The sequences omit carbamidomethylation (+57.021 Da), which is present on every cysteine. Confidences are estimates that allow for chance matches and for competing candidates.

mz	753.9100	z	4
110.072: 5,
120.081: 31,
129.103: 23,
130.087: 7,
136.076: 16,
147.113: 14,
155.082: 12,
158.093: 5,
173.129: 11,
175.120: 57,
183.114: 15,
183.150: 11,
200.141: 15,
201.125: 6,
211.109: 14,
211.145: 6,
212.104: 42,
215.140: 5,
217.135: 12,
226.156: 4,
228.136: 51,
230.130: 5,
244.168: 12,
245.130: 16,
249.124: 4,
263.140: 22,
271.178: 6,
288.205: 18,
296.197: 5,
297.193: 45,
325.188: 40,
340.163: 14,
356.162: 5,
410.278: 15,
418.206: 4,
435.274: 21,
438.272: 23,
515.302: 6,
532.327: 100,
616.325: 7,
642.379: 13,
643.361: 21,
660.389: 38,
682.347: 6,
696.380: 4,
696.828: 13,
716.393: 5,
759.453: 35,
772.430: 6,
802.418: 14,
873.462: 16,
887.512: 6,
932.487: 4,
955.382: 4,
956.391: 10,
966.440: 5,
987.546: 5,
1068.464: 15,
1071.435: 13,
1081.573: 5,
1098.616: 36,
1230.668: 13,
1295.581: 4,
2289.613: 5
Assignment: (carb)-KTTRHKFENKINITCPNQVQPFLR
Match probability: 90%
Elemental formula: C132H214N42O37S; Monoisotopic mass: 3011.5876 Da; Error: +7.7 ppm; Bond coverage: 8 of 23; Organism: Homo sapiens
Peak assignments:
ion	m/z
y4	532.327
y1	175.120
internal VQP	325.188
y5	660.389
y9	1098.616
y6	759.453
immonium F	120.081
y3	435.274
y5-NH3	643.361
y2	288.205
internal PNQ	340.163
y4-NH3	515.302
y7	887.512
y2-NH3	271.178
y1-NH3	158.093
immonium H	110.072

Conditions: Biological source: Homo sapiens. The technique used to fragment the peptides was HCD.